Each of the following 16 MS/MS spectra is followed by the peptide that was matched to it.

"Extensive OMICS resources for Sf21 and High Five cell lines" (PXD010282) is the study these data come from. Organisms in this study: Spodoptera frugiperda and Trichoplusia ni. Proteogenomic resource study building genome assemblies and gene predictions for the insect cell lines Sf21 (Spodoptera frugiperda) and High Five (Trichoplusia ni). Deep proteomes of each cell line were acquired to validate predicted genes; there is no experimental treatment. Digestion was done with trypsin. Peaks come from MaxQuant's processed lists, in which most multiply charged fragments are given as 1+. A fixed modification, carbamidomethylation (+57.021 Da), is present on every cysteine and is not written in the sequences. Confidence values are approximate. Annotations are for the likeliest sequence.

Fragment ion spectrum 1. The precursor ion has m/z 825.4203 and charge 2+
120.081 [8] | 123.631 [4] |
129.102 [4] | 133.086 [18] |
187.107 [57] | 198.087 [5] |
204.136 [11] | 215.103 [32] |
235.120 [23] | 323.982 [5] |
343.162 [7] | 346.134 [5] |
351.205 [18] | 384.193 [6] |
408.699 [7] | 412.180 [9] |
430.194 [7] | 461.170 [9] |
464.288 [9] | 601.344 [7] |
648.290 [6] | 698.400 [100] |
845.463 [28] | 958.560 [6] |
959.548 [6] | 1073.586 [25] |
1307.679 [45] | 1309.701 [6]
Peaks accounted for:
m/z 204.136: y2 +GK
m/z 351.205: y3 +F
m/z 464.288: y4 +L
m/z 601.344: y5 +H
m/z 698.400: y6 +P
m/z 845.463: y7 +F
m/z 958.560: y8 +L
m/z 1073.586: y9 +D
m/z 1307.679: y11 +SF
m/z 215.103: b2 +DV
m/z 343.162: b3 +Q
m/z 430.194: b4 +S
m/z 129.102: y1-H2O
m/z 412.180: b4-H2O
m/z 187.107: a2
m/z 235.120: internal PH
m/z 120.081: Imm-F
Plausible peptides:
1. DVQSFDLFPHLFGK - 99%

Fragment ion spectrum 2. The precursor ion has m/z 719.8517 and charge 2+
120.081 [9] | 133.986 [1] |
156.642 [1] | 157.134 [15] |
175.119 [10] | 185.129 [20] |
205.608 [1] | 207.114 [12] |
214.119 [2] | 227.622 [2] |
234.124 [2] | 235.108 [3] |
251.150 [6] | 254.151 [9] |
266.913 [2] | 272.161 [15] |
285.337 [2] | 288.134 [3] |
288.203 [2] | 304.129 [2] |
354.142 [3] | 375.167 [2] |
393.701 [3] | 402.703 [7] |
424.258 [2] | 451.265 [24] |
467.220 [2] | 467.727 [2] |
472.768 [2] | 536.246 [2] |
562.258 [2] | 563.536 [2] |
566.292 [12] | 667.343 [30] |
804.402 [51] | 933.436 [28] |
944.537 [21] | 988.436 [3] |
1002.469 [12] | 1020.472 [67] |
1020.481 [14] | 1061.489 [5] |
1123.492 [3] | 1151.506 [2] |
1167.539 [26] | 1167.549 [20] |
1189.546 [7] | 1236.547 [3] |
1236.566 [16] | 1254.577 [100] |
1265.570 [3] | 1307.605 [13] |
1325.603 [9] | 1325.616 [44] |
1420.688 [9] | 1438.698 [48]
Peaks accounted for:
m/z 175.119: y1 +R
m/z 288.203: y2 +I
m/z 451.265: y3 +Y
m/z 566.292: y4 +D
m/z 667.343: y5 +T
m/z 804.402: y6 +H
m/z 402.703: y6 2+
m/z 933.436: y7 +E
m/z 467.220: y7 2+
m/z 1020.472: y8 +S
m/z 1167.539: y9 +F
m/z 1254.577: y10 +S
m/z 1325.616: y11 +A
m/z 185.129: b2 +IA
m/z 272.161: b3 +S
m/z 988.436: b9
m/z 1151.506: b10 +Y
m/z 393.701: y6-H2O 2+
m/z 1002.469: y8-H2O
m/z 1236.566: y10-H2O
m/z 1307.605: y11-H2O
m/z 254.151: b3-H2O
m/z 157.134: a2
m/z 1438.698: p
m/z 207.114: internal SF-CO
m/z 235.108: internal SF
m/z 354.142: internal SEH
m/z 120.081: Imm-F
Plausible peptides:
1. IASFSEHTDYIR - 99%

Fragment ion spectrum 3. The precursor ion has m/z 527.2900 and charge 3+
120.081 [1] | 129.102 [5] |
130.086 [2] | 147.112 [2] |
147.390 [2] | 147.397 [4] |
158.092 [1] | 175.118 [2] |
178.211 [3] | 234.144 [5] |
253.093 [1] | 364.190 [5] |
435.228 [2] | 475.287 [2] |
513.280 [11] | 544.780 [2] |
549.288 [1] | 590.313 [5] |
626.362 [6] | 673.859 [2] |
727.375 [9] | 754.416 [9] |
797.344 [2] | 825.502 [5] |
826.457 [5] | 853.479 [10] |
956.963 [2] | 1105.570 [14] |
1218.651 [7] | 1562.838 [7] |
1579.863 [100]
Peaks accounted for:
m/z 147.112: y1 +K
m/z 234.144: y2 +S
m/z 475.287: y4 +LQ
m/z 590.313: y5 +D
m/z 727.375: y6 +H
m/z 364.190: y6 2+
m/z 513.280: b4
m/z 626.362: b5 +L
m/z 754.416: b6 +Q
m/z 853.479: b7 +V
m/z 1105.570: b9 +HD
m/z 1218.651: b10 +L
m/z 673.859: b11 2+ +Q
m/z 129.102: y1-H2O
m/z 130.086: y1-NH3
m/z 544.780: b9-NH3 2+
m/z 253.093: internal HD
Plausible peptides:
1. RNLELQVHDLQSK - 99%

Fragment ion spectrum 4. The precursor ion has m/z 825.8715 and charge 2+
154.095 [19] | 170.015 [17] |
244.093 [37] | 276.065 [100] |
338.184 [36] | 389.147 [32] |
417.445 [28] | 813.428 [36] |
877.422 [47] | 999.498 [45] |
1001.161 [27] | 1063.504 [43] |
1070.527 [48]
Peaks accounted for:
m/z 877.422: y8
m/z 1063.504: y9 +W
m/z 276.065: b2 +CD
m/z 389.147: b3 +L
m/z 999.498: y9-CH4SO
Plausible peptides:
1. CDLQAWAVDM(ox)AQAR - 90%

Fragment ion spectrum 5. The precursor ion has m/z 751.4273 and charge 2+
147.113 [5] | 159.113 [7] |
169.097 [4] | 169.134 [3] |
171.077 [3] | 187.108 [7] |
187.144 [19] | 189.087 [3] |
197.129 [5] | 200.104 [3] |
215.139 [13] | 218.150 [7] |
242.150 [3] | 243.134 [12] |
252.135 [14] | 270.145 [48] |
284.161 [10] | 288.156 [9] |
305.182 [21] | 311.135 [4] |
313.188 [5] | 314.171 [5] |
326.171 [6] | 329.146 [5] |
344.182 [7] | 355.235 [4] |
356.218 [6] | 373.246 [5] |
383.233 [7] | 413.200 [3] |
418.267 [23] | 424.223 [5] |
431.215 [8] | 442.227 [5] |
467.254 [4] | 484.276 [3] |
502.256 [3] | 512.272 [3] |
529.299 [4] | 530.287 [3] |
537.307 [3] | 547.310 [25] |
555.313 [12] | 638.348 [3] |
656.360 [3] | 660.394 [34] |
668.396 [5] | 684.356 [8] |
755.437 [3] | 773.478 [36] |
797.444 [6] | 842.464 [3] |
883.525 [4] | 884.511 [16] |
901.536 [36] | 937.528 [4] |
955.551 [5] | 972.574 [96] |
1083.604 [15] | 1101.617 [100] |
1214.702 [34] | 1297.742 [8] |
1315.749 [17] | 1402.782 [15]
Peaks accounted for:
m/z 147.113: y1 +K
m/z 218.150: y2 +A
m/z 305.182: y3 +S
m/z 418.267: y4 +L
m/z 547.310: y5 +E
m/z 660.394: y6 +L
m/z 773.478: y7 +L
m/z 901.536: y8 +Q
m/z 972.574: y9 +A
m/z 1101.617: y10 +E
m/z 1214.702: y11 +L
m/z 1315.749: y12 +T
m/z 1402.782: y13 +S
m/z 187.108: b2 +VS
m/z 288.156: b3 +T
m/z 530.287: b5 +LE
m/z 842.464: b8 +AQL
m/z 955.551: b9 +L
m/z 529.299: y5-H2O
m/z 883.525: y8-H2O
m/z 884.511: y8-NH3
m/z 1083.604: y10-H2O
m/z 1297.742: y12-H2O
m/z 169.097: b2-H2O
m/z 270.145: b3-H2O
m/z 383.233: b4-H2O
m/z 512.272: b5-H2O
m/z 159.113: a2
m/z 171.077: internal ST-H2O
m/z 187.144: internal TL-CO
m/z 189.087: internal ST
m/z 197.129: internal TL-H2O
m/z 200.104: internal AQ
m/z 215.139: internal TL
m/z 242.150: internal QL
m/z 243.134: internal LE
m/z 311.135: internal EAQ-H2O
m/z 313.188: internal AQL
m/z 314.171: internal LEA
m/z 326.171: internal TLE-H2O
m/z 329.146: internal EAQ
m/z 344.182: internal TLE
m/z 355.235: internal QLL
m/z 356.218: internal LLE
m/z 431.215: internal STLE
m/z 484.276: internal QLLE
Plausible peptides:
1. VSTLEAQLLELSAK - 99%

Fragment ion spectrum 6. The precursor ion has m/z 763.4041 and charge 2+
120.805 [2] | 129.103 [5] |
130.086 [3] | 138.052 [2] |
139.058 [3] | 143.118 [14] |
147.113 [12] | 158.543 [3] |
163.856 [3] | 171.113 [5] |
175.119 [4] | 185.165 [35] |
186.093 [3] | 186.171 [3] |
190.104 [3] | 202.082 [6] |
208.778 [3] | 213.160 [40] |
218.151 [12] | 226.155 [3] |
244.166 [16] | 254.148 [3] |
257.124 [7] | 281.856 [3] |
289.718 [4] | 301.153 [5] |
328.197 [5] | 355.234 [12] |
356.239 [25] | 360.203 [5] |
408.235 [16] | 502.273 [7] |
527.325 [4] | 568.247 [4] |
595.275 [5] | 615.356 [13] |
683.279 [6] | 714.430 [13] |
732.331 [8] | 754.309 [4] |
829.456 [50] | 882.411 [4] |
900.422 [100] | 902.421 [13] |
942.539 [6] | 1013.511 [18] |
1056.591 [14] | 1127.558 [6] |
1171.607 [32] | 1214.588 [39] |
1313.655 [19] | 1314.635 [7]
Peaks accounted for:
m/z 147.113: y1 +K
m/z 218.151: y2 +A
m/z 595.275: y5 +FDD
m/z 732.331: y6 +H
m/z 900.422: y8 +PA
m/z 1013.511: y9 +L
m/z 1127.558: y10 +N
m/z 1214.588: y11 +S
m/z 1313.655: y12 +V
m/z 213.160: b2 +LV
m/z 129.103: y1-H2O
m/z 130.086: y1-NH3
m/z 882.411: y8-H2O
m/z 185.165: a2
m/z 202.082: internal SN
m/z 301.153: internal VSN
m/z 683.279: internal PAHFDD
Plausible peptides:
1. LVVSNLPAHFDDAK - 99%

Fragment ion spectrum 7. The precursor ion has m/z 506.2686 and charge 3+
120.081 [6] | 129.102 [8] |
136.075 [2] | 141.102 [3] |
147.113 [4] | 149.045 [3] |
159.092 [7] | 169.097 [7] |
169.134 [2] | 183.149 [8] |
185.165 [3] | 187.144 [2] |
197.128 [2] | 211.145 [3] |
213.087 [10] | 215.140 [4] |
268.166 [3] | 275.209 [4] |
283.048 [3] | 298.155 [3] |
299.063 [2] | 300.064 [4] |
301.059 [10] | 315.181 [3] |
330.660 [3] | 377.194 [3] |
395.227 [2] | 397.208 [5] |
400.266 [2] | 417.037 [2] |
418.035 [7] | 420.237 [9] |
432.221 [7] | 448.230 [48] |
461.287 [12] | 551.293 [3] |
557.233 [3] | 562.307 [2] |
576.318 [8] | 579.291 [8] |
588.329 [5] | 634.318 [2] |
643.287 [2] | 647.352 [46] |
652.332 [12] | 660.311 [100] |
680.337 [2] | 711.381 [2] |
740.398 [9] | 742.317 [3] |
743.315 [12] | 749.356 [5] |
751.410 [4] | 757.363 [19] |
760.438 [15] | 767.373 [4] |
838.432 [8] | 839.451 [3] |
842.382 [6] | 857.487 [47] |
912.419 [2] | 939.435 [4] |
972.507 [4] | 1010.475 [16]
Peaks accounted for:
m/z 147.113: y1 +K
m/z 275.209: y2 +K
m/z 461.287: y3 +W
m/z 576.318: y4 +D
m/z 647.352: y5 +A
m/z 760.438: y6 +I
m/z 857.487: y7 +P
m/z 972.507: y8 +D
m/z 652.332: y11 2+ +YAP
m/z 377.194: b3 +RGY
m/z 448.230: b4 +A
m/z 660.311: b6 +PD
m/z 330.660: b6 2+
m/z 757.363: b7 +P
m/z 129.102: y1-H2O
m/z 420.237: y7-H2O 2+
m/z 643.287: b6-NH3
m/z 141.102: internal AP-CO
m/z 169.097: internal AP
m/z 183.149: internal PI-CO
m/z 211.145: internal PI
m/z 213.087: internal PD
m/z 315.181: internal WK
m/z 397.208: internal DPIA
m/z 711.381: internal PIADWK
m/z 136.075: Imm-Y
m/z 159.092: Imm-W
Plausible peptides:
1. RGYAPDPIADWKK - 99%

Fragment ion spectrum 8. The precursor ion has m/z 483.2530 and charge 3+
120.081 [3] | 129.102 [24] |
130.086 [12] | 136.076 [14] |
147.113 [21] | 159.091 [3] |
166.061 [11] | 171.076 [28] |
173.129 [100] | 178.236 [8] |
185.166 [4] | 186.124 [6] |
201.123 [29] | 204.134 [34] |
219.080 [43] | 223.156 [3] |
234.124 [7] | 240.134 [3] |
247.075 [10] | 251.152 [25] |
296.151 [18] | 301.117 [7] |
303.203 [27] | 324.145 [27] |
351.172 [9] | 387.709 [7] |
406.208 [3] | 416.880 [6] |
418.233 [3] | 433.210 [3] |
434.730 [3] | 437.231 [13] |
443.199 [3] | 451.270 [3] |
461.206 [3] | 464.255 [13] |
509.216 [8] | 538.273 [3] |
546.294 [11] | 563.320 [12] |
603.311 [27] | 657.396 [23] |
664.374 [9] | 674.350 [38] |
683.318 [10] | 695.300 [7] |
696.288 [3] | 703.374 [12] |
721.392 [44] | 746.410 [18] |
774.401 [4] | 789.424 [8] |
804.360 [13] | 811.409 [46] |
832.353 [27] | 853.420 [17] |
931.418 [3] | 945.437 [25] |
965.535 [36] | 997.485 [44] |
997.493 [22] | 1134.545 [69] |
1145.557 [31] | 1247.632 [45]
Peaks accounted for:
m/z 147.113: y1 +K
m/z 204.134: y2 +G
m/z 303.203: y3 +V
m/z 418.233: y4 +D
m/z 546.294: y5 +Q
m/z 603.311: y6 +G
m/z 674.350: y7 +A
m/z 811.409: y8 +H
m/z 406.208: y8 2+
m/z 997.485: y9 +W
m/z 1134.545: y10 +H
m/z 1247.632: y11 +I
m/z 201.123: b2 +SL
m/z 451.270: b4 +IH
m/z 774.401: b6 +WH
m/z 387.709: b6 2+
m/z 1145.557: b10
m/z 129.102: y1-H2O
m/z 130.086: y1-NH3
m/z 186.124: y2-H2O
m/z 173.129: a2
m/z 746.410: a6
m/z 223.156: internal IH-CO
m/z 251.152: internal IH
m/z 296.151: internal HW-CO
m/z 301.117: internal GQD
m/z 324.145: internal HW
m/z 437.231: internal IHW
m/z 461.206: internal HWH
m/z 159.091: Imm-W
Plausible peptides:
1. SLIHWHAGQDVGK - 99%

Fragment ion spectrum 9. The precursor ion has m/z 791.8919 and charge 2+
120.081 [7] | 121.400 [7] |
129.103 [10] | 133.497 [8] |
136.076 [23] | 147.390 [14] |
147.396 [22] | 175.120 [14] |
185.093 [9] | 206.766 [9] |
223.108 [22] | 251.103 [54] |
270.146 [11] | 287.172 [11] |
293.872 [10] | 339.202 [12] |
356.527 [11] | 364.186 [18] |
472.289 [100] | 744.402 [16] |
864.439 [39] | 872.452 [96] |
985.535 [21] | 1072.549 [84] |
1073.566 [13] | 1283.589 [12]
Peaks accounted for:
m/z 175.120: y1 +R
m/z 472.289: y4 +PVT
m/z 872.452: y8
m/z 985.535: y9 +L
m/z 1072.549: y10 +S
m/z 251.103: b2 +SY
m/z 364.186: b3 +L
m/z 223.108: a2
m/z 136.076: Imm-Y
Plausible peptides:
1. SYLM(ox)SLGIDDPVTR - 99%

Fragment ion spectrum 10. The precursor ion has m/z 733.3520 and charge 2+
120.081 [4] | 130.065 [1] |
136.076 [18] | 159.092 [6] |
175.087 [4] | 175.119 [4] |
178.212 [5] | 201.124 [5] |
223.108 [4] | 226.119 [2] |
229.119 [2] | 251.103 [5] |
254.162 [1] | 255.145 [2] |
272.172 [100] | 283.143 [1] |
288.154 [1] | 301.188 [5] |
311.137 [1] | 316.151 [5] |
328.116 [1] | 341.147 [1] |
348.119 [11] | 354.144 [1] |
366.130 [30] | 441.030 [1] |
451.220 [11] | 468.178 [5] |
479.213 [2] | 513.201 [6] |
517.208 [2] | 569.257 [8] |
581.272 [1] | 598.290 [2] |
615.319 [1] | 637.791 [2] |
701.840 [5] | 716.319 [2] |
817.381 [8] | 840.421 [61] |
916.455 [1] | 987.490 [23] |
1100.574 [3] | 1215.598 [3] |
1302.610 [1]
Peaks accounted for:
m/z 175.119: y1 +R
m/z 272.172: y2 +P
m/z 840.421: y7
m/z 987.490: y8 +F
m/z 1100.574: y9 +I
m/z 1215.598: y10 +D
m/z 251.103: b2 +YS
m/z 366.130: b3 +D
m/z 479.213: b4 +I
m/z 254.162: y2-H2O
m/z 255.145: y2-NH3
m/z 348.119: b3-H2O
m/z 223.108: a2
m/z 451.220: a4
m/z 201.124: internal DI-CO
m/z 226.119: internal PQ
m/z 229.119: internal DI
m/z 316.151: internal SDI
m/z 341.147: internal PQD
m/z 569.257: internal PQDID
m/z 120.081: Imm-F
m/z 136.076: Imm-Y
Plausible peptides:
1. YSDIFPQDIDPR - 99%

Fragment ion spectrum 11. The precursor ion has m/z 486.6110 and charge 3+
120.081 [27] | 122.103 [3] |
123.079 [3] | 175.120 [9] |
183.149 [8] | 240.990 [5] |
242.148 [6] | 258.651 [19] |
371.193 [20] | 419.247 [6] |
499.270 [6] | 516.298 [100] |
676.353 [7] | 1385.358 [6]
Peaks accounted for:
m/z 175.120: y1 +R
m/z 419.247: y3 +IM
m/z 516.298: y4 +P
m/z 258.651: y4 2+
m/z 242.148: b2 +LQ
m/z 371.193: b3 +E
m/z 499.270: y4-NH3
m/z 120.081: Imm-F
Plausible peptides:
1. LQEIPTFLPIMR - 90%

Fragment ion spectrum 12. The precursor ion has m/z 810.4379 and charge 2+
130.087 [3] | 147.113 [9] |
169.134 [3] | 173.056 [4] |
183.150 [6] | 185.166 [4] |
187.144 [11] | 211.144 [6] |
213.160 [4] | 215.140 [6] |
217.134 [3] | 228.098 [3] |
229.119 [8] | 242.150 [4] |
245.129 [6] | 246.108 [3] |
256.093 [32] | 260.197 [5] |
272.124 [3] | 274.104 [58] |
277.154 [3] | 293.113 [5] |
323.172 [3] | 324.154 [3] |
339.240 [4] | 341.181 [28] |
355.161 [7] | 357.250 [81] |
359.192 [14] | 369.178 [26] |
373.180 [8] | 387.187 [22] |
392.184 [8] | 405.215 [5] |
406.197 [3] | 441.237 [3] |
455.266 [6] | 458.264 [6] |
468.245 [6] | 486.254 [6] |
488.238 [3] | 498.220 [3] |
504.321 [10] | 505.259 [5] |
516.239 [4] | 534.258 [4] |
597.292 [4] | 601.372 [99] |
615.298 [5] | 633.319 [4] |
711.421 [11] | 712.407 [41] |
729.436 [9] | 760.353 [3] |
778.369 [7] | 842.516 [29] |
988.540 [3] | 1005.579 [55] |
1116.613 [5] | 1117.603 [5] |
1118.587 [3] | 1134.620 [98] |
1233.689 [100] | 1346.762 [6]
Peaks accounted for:
m/z 147.113: y1 +K
m/z 260.197: y2 +L
m/z 357.250: y3 +P
m/z 504.321: y4 +F
m/z 601.372: y5 +P
m/z 729.436: y6 +Q
m/z 842.516: y7 +L
m/z 1005.579: y8 +Y
m/z 1134.620: y9 +E
m/z 1233.689: y10 +V
m/z 1346.762: y11 +I
m/z 173.056: b2 +GD
m/z 274.104: b3 +T
m/z 387.187: b4 +I
m/z 486.254: b5 +V
m/z 615.298: b6 +E
m/z 778.369: b7 +Y
m/z 130.087: y1-NH3
m/z 339.240: y3-H2O
m/z 712.407: y6-NH3
m/z 1116.613: y9-H2O
m/z 1117.603: y9-NH3
m/z 256.093: b3-H2O
m/z 369.178: b4-H2O
m/z 468.245: b5-H2O
m/z 597.292: b6-H2O
m/z 760.353: b7-H2O
m/z 246.108: a3
m/z 359.192: a4
m/z 458.264: a5
m/z 183.150: internal PL-CO
m/z 185.166: internal IV-CO
m/z 187.144: internal TI-CO
m/z 211.144: internal PL
m/z 213.160: internal IV
m/z 215.140: internal TI
m/z 217.134: internal PF-CO
m/z 229.119: internal VE
m/z 242.150: internal LQ
m/z 245.129: internal PF
m/z 277.154: internal YL
m/z 293.113: internal EY
m/z 392.184: internal VEY
m/z 405.215: internal YLQ
m/z 406.197: internal EYL
m/z 455.266: internal PFPL
m/z 534.258: internal EYLQ
Plausible peptides:
1. GDTIVEYLQPFPLK - 99%

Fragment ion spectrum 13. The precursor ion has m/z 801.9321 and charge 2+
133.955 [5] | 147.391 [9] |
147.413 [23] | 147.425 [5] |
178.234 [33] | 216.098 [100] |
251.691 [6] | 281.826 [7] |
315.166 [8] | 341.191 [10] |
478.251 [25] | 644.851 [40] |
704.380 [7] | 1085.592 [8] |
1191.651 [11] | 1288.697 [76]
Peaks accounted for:
m/z 341.191: y3 +HGK
m/z 478.251: y4 +H
m/z 1191.651: y11
m/z 1288.697: y12 +P
m/z 644.851: y12 2+
m/z 216.098: b2 +TN
m/z 315.166: b3 +V
Plausible peptides:
1. TNVPSASLELIHHGK - 90%

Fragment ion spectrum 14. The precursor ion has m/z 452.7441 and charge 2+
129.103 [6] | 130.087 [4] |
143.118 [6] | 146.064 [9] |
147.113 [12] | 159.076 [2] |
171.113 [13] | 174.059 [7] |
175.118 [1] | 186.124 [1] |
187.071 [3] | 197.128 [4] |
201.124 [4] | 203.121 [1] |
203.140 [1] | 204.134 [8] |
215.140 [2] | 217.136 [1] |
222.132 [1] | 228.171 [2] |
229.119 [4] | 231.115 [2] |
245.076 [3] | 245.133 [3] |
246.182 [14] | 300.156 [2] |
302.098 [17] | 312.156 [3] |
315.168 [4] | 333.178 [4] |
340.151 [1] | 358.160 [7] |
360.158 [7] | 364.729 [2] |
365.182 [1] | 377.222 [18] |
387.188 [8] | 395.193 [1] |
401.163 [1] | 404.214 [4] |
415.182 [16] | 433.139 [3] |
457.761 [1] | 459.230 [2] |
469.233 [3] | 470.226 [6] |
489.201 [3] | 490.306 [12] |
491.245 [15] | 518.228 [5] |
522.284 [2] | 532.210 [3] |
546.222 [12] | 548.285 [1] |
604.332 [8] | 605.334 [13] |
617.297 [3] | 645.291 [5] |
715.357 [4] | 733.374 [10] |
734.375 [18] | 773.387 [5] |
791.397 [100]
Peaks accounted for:
m/z 147.113: y1 +K
m/z 246.182: y2 +V
m/z 377.222: y3 +M
m/z 490.306: y4 +I
m/z 605.334: y5 +D
m/z 734.375: y6 +E
m/z 791.397: y7 +G
m/z 171.113: b2 +LG
m/z 300.156: b3 +E
m/z 415.182: b4 +D
m/z 129.103: y1-H2O
m/z 130.087: y1-NH3
m/z 228.171: y2-H2O
m/z 773.387: y7-H2O
m/z 143.118: a2
m/z 387.188: a4
m/z 159.076: internal GE-CO
m/z 187.071: internal GE
m/z 201.124: internal DI-CO
m/z 203.121: internal MV-CO
m/z 217.136: internal IM-CO
m/z 229.119: internal DI
m/z 231.115: internal MV
m/z 245.076: internal ED
m/z 245.133: internal IM
m/z 302.098: internal GED
m/z 340.151: internal EDI-H2O
m/z 358.160: internal EDI
m/z 360.158: internal DIM
m/z 459.230: internal DIMV
m/z 489.201: internal EDIM
Plausible peptides:
1. LGEDIMVK - 99%

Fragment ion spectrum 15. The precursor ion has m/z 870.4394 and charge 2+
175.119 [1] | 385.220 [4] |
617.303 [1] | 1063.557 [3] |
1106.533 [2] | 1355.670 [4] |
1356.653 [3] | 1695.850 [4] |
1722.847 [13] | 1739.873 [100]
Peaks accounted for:
m/z 175.119: y1 +R
m/z 1063.557: y10
m/z 1355.670: y12 +YE
m/z 385.220: b3 +RLD
m/z 1106.533: b10
m/z 617.303: y5-NH3
m/z 1739.873: p
Plausible peptides:
1. RLDYEASAVTPQSFR - 90%

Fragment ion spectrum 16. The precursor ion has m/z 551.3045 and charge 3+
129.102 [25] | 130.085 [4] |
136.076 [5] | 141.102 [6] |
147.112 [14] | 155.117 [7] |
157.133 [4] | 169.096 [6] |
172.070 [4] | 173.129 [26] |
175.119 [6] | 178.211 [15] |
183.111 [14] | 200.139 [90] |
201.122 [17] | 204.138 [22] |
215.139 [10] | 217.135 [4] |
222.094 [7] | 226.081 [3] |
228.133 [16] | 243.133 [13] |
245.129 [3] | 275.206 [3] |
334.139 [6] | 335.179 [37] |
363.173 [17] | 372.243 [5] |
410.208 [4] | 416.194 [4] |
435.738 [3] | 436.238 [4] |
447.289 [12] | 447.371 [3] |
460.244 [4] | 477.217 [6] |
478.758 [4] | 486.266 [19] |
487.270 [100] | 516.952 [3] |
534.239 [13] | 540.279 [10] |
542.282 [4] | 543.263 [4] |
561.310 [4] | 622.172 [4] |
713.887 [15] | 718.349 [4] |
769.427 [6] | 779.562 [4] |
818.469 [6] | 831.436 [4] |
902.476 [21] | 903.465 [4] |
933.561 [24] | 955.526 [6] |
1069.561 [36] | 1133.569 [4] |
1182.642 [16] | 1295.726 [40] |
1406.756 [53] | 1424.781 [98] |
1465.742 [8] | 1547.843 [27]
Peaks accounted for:
m/z 147.112: y1 +K
m/z 275.206: y2 +K
m/z 447.289: y4 +TA
m/z 955.526: y8
m/z 1069.561: y9 +N
m/z 1182.642: y10 +L
m/z 1295.726: y11 +L
m/z 1424.781: y12 +E
m/z 769.427: y13 2+ +I
m/z 228.133: b2 +NI
m/z 129.102: y1-H2O
m/z 130.085: y1-NH3
m/z 1406.756: y12-H2O
m/z 200.139: a2
m/z 215.139: internal IE-CO
m/z 243.133: internal IE
Plausible peptides:
1. NIELLNHELETAKK - 99%